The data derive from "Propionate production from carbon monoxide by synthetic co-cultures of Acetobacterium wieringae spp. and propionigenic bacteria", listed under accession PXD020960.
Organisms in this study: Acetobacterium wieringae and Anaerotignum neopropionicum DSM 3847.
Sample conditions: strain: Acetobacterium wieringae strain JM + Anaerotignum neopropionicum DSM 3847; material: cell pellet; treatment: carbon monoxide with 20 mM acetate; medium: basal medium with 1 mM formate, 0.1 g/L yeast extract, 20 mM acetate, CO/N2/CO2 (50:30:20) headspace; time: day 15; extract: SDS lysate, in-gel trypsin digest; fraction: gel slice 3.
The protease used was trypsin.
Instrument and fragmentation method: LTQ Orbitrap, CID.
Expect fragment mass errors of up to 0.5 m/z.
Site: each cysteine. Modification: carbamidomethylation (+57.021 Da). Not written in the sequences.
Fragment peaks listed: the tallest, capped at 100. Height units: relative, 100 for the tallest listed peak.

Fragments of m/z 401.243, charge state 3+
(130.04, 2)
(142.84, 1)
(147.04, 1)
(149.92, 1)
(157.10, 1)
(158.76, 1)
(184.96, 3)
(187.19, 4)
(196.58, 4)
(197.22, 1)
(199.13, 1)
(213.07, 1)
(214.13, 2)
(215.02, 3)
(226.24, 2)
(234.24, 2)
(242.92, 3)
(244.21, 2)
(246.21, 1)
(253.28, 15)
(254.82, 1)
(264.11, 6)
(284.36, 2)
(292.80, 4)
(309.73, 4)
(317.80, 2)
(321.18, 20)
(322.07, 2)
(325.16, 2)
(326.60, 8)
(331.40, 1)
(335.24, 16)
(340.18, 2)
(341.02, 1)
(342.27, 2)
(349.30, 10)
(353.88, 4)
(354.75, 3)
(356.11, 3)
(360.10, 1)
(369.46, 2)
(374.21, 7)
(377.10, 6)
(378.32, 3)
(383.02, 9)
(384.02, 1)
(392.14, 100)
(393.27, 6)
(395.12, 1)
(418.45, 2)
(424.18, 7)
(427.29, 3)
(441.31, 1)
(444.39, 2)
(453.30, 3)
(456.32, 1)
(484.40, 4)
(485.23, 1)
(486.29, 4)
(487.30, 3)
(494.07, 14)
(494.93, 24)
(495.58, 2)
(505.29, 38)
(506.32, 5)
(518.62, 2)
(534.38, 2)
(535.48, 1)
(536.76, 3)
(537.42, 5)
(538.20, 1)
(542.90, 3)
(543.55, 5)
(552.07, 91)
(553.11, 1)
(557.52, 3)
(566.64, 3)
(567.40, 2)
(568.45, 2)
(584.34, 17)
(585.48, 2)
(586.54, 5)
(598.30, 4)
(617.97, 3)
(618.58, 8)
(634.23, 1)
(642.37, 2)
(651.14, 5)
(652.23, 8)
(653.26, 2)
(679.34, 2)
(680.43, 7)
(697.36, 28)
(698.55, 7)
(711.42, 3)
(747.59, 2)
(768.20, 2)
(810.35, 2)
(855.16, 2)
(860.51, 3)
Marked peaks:
321.18	y3
392.14	y4
505.29	y5
253.28	y5^2
309.73	y6^2
860.51	y8
494.93	y9^2
552.07	y10^2
214.13	b2
342.27	b3
584.34	b5
697.36	b6
349.30	b6^2
325.16	b3-NH3
393.27	y4+i
506.32	y5+i
585.48	b5+i
698.55	b6+i
Top hit: VNKLEILASSK - almost certain
Chemical formula: C53H96N14O17 | Calculated mass: 1200.7078 Da | Bonds covered: 7 of 10 | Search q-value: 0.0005 | Source protein: Homoserine O-acetyltransferase (metA, A0A136WF97) | Location: 205-215